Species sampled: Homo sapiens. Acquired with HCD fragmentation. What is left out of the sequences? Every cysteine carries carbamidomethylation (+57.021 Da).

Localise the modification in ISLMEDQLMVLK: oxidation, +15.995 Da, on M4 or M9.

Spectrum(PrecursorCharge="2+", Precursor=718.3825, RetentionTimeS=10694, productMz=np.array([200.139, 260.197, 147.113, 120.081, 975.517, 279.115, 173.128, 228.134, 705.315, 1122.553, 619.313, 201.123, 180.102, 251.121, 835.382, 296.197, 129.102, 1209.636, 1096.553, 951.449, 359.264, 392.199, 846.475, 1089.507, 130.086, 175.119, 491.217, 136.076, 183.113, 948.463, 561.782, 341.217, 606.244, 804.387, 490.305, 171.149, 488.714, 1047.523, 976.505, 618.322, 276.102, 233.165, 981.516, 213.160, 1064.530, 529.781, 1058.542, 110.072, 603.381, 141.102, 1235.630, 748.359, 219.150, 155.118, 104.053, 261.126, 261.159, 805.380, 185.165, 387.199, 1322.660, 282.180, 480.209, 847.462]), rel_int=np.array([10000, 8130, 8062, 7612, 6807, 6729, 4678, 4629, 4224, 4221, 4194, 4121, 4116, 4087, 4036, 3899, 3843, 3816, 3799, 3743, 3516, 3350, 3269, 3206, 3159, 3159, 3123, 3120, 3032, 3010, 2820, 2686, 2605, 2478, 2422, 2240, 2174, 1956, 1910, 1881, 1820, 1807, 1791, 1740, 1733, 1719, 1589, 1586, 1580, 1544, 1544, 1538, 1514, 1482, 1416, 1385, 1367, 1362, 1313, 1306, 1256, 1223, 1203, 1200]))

Ion(s) b6 at 705.315, y7 at 846.475 and y8 at 975.517: match for M4, no match for M9. With the modification at M4, the peptide reads ISLM(ox)EDQLMVLK.

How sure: almost certain, 99%
Fragment ions:
104.05,immonium M
129.10,y1-18
130.09,y1-17
147.11,y1
173.13,a2
183.11,b2-18
201.12,b2
260.20,y2
296.20,b3-18
359.26,y3
490.31,y4
529.78,y9-64^2+
561.78,y9^2+
618.32,y10^2+
705.32,b6
846.48,y7
975.52,y8
1122.55,y9
1235.63,y10
1322.66,y11